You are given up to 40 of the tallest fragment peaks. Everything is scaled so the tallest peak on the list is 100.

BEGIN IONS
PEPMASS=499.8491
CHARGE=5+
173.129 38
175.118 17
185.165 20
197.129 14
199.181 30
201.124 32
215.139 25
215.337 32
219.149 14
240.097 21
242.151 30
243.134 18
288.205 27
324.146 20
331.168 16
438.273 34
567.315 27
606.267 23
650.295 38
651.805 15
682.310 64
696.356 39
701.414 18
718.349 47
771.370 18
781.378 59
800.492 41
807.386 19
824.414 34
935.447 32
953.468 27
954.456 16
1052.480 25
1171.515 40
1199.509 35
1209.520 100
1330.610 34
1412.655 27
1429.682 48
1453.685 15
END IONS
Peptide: LQQFFNHHMFVLEQEEYKK, strong
Modifications: none; Chemical formula: C116H167N29O31S; Intensity explained: 29%; Backbone bonds with an ion: 8 of 18; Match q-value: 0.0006; Neutral mass: 2494.209 Da; Order not shown by the fragments: L1-Q2, Q3-F10, Y17-K19
Marked peaks:
mz,ion
242.151,b2
438.273,y3
567.315,y4
696.356,y5
807.386,y6-NH3
824.414,y6
935.447,y7-H2O
953.468,y7
1330.610,b10
1412.655,b11-NH3
1429.682,b11

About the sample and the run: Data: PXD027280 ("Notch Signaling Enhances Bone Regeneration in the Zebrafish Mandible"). Sample organism: Danio rerio. Conditions of this sample: material: regenerating mandible tissue. Cleavage enzyme: trypsin. Mass spectrometer: Q Exactive HF. The peak lists were processed by MaxQuant, which moves fragments of known charge to their 1+ m/z.